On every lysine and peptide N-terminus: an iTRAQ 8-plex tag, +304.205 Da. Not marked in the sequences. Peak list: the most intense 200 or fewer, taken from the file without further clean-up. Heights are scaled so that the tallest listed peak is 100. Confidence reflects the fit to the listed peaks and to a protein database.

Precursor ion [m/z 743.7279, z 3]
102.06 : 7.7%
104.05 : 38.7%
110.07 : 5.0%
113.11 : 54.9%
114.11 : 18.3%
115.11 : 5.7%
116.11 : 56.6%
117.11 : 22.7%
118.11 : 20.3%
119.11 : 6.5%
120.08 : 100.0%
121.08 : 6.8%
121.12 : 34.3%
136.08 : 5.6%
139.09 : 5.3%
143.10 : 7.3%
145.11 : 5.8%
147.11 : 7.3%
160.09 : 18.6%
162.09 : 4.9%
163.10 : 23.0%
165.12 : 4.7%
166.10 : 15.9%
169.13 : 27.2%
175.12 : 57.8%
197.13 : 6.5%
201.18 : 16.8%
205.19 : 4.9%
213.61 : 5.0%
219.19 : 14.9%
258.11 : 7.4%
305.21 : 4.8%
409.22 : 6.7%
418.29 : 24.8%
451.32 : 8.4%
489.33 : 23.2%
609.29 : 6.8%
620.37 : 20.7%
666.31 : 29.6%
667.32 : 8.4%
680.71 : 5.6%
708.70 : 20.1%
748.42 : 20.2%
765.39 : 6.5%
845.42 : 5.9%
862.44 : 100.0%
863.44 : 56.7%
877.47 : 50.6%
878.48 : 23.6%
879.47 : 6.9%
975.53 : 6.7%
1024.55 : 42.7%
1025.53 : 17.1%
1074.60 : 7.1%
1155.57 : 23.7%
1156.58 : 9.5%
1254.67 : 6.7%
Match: LAMQEFMVLPVGAESFR
Conf.: 0.99
Modifications: only the fixed ones
Chemical formula: C94[13C]7H161N24[15N]O27S2
Monoisotopic mass: 2228.1640 Da
Mass error: -1.0 ppm
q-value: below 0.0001
Observed mass: 2228.162 Da
Peak identities: E immonium at 102.06, M immonium at 104.05, tag reporter at 113.11, tag reporter at 114.11, tag reporter at 115.11, tag reporter at 116.11, tag reporter at 117.11, tag reporter at 118.11, tag reporter at 119.11, tag reporter at 121.12, PV-CO internal at 169.13, y1 at 175.12, PV internal at 197.13, QE internal at 258.11, tag ion at 305.21, y3 at 409.22, b1 at 418.29, b2 at 489.33, y5 at 609.29, b3 at 620.37, y6 at 666.31, y6 13C at 667.32, b4 at 748.42, y7 at 765.39, y8-NH3 at 845.42, y8 at 862.44, y8 13C at 863.44, b5 at 877.47, b5 13C at 878.48, y9 at 975.53, b6 at 1024.55, y10 at 1074.60, b7 at 1155.57, b7 13C at 1156.58, b8 at 1254.67

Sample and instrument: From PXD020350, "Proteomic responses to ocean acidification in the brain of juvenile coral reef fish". The sample was sourced from Acanthochromis polyacanthus. Experimental condition: material: whole brain; time: juvenile, 5 weeks old; extract: protein, tryptic peptides, SCX fractionated; mixed channels: control and elevated CO2 (short-term, long-term, inter-generational) for sensitive and tolerant parental phenotypes. enzyme=trypsin. Acquisition instrument: Q Exactive HF.